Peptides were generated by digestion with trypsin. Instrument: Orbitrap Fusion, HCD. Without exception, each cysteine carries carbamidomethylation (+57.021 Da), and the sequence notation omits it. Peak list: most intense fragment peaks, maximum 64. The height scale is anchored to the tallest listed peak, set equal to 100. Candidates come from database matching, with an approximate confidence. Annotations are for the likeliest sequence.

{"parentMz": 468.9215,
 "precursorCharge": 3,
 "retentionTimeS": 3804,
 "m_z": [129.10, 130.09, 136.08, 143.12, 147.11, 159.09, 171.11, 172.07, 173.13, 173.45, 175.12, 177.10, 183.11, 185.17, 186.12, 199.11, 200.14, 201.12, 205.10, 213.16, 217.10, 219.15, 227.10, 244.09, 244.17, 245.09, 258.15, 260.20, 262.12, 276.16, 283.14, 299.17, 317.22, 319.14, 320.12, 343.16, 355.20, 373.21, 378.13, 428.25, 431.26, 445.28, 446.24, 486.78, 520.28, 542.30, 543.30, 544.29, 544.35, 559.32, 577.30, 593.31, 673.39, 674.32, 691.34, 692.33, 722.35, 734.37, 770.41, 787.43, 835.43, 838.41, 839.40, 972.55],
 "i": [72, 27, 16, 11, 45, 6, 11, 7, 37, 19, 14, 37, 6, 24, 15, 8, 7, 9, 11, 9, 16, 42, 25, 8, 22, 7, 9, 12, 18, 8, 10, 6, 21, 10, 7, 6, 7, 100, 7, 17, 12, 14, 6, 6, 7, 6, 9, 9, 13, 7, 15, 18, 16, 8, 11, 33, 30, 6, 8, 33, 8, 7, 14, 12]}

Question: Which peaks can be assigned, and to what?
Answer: 129.10 is y(1)-H2O; 130.09 is y(1)-NH3; 143.12 is a(2); 147.11 is y(1); 171.11 is b(2); 260.20 is y(2); 299.17 is internal QGL; 317.22 is y(3); 320.12 is internal GFD; 343.16 is internal NEV; 428.25 is y(4)-NH3; 445.28 is y(4); 486.78 is y(9)²⁺; 544.29 is y(10)²⁺; 544.35 is y(5); 673.39 is y(6); 787.43 is y(7); 972.55 is y(9)

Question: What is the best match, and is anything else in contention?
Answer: LGFDGKNEVQGLK
Assignment confidence: high
Next best: none
Probable second peptide in the scan: VLEFEAAR/2 at m/z 467.75, with 175.12 is y(1); 213.16 is b(2); 446.24 is y(4); 593.31 is y(5); 722.35 is y(6); 835.43 is y(7)